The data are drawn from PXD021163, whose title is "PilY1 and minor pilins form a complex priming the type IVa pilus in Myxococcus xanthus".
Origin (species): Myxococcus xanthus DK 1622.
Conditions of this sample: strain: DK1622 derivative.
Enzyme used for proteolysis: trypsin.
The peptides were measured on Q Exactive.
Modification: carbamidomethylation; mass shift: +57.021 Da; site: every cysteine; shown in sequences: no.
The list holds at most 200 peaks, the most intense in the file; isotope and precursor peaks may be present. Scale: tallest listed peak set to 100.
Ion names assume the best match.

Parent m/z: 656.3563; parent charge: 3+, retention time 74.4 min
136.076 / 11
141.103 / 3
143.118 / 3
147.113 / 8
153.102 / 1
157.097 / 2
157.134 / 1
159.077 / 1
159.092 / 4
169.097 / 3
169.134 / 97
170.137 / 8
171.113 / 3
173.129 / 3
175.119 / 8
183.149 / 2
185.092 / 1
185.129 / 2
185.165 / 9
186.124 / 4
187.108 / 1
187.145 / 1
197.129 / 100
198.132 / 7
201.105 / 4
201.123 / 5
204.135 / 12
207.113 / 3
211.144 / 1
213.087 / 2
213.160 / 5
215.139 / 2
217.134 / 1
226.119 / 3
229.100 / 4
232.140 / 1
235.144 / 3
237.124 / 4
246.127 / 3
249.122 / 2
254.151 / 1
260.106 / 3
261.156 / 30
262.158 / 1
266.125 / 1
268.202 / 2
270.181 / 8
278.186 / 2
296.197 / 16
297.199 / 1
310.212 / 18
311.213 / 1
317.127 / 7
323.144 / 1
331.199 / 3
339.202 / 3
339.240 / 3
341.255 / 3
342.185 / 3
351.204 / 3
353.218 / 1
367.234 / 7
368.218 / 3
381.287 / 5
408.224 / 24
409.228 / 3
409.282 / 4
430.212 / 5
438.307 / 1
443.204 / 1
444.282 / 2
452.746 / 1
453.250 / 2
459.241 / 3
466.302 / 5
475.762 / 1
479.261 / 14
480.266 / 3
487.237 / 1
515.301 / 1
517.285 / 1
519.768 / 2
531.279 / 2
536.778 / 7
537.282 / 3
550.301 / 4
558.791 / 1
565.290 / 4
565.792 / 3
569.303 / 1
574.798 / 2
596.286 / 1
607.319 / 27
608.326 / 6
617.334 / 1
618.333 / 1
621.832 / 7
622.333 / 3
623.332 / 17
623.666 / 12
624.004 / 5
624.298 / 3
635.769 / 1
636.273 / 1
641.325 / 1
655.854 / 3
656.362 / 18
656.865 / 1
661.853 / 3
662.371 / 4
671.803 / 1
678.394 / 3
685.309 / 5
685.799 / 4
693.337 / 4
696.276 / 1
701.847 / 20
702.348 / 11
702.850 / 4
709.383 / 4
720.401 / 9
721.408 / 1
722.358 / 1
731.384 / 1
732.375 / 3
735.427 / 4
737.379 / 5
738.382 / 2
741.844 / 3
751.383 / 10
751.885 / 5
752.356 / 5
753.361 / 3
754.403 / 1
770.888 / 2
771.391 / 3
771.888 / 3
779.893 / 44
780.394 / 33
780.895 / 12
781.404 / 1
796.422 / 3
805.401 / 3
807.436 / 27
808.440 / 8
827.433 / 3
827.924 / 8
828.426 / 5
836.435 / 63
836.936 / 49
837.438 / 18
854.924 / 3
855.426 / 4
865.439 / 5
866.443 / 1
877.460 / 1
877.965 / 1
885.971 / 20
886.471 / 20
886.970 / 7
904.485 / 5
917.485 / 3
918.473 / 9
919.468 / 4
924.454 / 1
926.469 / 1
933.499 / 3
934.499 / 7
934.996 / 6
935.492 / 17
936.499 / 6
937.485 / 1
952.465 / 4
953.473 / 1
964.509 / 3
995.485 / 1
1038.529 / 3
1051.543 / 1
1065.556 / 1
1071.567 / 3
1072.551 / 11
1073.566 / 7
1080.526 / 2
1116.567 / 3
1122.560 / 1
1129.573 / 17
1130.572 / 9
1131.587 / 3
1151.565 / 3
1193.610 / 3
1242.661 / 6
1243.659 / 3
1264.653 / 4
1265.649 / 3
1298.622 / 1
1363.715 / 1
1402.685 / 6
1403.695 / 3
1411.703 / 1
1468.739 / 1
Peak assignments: internal LG-CO 143.12, y1 147.11, internal GV 157.10, a2 169.13, a2 isotope 170.14, internal LG 171.11, internal SI-CO 173.13, internal VL-CO 185.17, y2-H2O 186.12, y2-NH3 187.11, b2 197.13, b2 isotope 198.13, internal SI 201.12, y2 204.14, internal VL 213.16, internal VC 260.11, y3 261.16, y3 isotope 262.16, internal HQ 266.13, a3 268.20, internal VLG 270.18, b3-H2O 278.19, b3 296.20, b3 isotope 297.20, internal PVL 310.21, internal PVL isotope 311.21, internal GVC 317.13, internal GHQ 323.14, internal PVLG 367.23, a4 381.29, y4 408.22, y4 isotope 409.23, b4 409.28, internal LGVC 430.21, a5 438.31, y10-H2O++ 459.24, b5 466.30, y5 479.26, y5 isotope 480.27, y11++ 536.78, y11++ isotope 537.28, y6 550.30, y12++ 565.29, y12++ isotope 565.79, y7 607.32, y7 isotope 608.33, y13++ 621.83, y13++ isotope 622.33, y19+++ 623.33, y19+++ isotope 623.67, y19+++ 2nd isotope 624.00, y14-NH3++ 693.34, y14++ 701.85, y14++ isotope 702.35, y14++ 2nd isotope 702.85, b14++ 709.38, y8 720.40, y8 isotope 721.41, y15++ 751.38, y15++ isotope 751.89, y16-H2O++ 770.89, y16++ 779.89, y16++ isotope 780.39, y16++ 2nd isotope 780.90, y16++ 3rd isotope 781.40, y9 807.44, y9 isotope 808.44, y17-H2O++ 827.43, y17-NH3++ 827.92, y17-NH3++ isotope 828.43, y17++ 836.44, y17++ isotope 836.94, y17++ 2nd isotope 837.44, y18-NH3++ 877.46, y18-NH3++ isotope 877.97, y18++ 885.97, y18++ isotope 886.47, y18++ 2nd isotope 886.97, y10-H2O 917.49, y10-NH3 918.47, y19++ 934.50, y19++ isotope 935.00, y10 935.49, y10 isotope 936.50, y11 1072.55, y12 1129.57, y12 isotope 1130.57, y13 1242.66, y13 isotope 1243.66, y14 1402.69, y14 isotope 1403.70
Assignment: VPVLGVCLGHQSIGAAFGGK - 99%
Mods: only the fixed ones | Calculated mass: 1966.0459 Da | Matched intensity: 78% | Cleavages seen: 19 of 19 | Organism: Myxococcus xanthus | Order not fixed by the main ion series: none